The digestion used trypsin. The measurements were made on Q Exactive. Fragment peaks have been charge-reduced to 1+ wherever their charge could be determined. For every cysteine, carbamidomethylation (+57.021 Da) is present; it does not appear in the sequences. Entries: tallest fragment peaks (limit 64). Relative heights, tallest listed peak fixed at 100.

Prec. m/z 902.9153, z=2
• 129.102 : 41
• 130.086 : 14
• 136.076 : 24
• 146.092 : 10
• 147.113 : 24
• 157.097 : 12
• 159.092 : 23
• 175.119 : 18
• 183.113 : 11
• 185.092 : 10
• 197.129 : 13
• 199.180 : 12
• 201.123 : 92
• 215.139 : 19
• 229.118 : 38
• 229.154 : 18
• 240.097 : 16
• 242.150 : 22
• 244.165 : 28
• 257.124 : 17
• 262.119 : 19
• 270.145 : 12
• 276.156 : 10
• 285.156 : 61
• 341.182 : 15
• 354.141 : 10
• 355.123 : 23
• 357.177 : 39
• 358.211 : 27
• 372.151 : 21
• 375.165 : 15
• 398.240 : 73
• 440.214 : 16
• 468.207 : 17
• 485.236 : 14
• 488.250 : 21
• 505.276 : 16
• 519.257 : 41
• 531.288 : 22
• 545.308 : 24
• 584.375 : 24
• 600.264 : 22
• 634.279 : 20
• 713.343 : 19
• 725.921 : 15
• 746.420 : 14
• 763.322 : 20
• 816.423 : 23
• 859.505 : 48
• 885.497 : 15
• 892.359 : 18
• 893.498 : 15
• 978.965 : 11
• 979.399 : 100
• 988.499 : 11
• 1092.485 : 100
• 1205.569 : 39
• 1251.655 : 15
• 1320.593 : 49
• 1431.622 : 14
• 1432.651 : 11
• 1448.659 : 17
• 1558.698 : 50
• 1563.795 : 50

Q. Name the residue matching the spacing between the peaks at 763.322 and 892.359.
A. A residue mass of 129.043, that of glutamate (E), matches the observed gap of 129.037.

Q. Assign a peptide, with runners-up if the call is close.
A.
#1 DIQQDILSEEDGWEK | 99%

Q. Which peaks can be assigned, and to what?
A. 129.102 y1-18, 130.086 y1-17, 147.113 y1, 159.092 immonium W, 201.123 a2, 229.118 b2, 242.150 IQ internal, 257.124 QQ internal, 276.156 y2, 357.177 b3, 372.151 QQD internal, 468.207 b4-17, 485.236 b4, 519.257 y4, 600.264 b5, 634.279 y5, 713.343 b6, 763.322 y6, 892.359 y7, 979.399 y8, 1092.485 y9, 1205.569 y10, 1320.593 y11, 1431.622 y12-17, 1448.659 y12, 1558.698 y13-18

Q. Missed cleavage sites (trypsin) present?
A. No missed cleavages.

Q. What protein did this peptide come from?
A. Uncharacterized protein (NEMVEDRAFT_v1g242212, A7S1K1), residues 269 to 283.

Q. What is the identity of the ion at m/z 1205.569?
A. It is y10 at m/z 1205.569: the last 10 residues (ILSEEDGWEK), charge 1+.

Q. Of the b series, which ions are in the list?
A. b2, b3, b4, b5 and b6.